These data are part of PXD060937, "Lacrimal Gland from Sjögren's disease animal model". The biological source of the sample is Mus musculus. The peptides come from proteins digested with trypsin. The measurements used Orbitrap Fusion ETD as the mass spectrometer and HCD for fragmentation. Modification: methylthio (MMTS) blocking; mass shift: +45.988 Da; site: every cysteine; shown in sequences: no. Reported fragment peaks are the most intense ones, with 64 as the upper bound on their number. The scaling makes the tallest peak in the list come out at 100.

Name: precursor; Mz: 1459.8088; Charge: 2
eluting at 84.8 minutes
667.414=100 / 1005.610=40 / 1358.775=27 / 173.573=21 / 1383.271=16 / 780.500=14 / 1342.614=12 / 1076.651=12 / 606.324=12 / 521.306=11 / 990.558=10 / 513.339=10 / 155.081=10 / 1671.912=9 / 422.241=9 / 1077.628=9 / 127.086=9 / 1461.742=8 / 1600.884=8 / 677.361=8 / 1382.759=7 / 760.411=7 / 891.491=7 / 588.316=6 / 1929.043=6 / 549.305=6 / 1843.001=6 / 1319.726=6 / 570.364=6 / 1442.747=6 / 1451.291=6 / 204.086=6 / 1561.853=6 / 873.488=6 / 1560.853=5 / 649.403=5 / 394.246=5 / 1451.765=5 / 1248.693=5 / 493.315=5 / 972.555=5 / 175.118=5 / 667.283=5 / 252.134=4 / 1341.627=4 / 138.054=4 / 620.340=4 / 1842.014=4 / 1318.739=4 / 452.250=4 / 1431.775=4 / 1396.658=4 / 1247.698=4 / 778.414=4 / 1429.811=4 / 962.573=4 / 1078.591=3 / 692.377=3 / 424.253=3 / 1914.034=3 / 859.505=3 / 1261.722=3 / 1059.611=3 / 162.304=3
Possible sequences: {"GPPPSGIATLVSGIAGGGAPGQAPGALPGPGLVK": "99%"}
Mods: none; Molecular formula: C131H216N36O39; Calculated monoisotopic mass: 2917.6025 Da; Share of listed intensity explained: 75%; Bonds covered: 19 of 33; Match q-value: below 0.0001; Organism: Mus musculus; Observed mass: 2917.603 Da
Fragment assignments:
m/z 127.086: a2
m/z 155.081: b2
m/z 252.134: b3
m/z 422.241: internal PGPGL
m/z 452.250: internal PPSGI
m/z 513.339: y5
m/z 521.306: internal PGPGLV
m/z 549.305: internal PPPSGI
m/z 570.364: y6
m/z 588.316: b7-H2O
m/z 606.324: b7
m/z 667.414: y7
m/z 677.361: b8
m/z 760.411: b9-H2O
m/z 778.414: b9
m/z 780.500: y8
m/z 873.488: b10-H2O
m/z 891.491: b10
m/z 972.555: b11-H2O
m/z 990.558: b11
m/z 1005.610: y11
m/z 1059.611: y12-NH3
m/z 1076.651: y12
m/z 1247.698: b14
m/z 1248.693: b14 M+1
m/z 1261.722: y14
m/z 1318.739: b15
m/z 1358.775: y15
m/z 1382.759: y32++
m/z 1383.271: y32++ M+1
m/z 1429.811: y16
m/z 1451.291: precursor-NH3++
m/z 1560.853: b19
m/z 1561.853: b19 M+1
m/z 1600.884: y19
m/z 1671.912: y20
m/z 1842.014: y22
m/z 1843.001: b22
m/z 1914.034: b23
m/z 1929.043: y23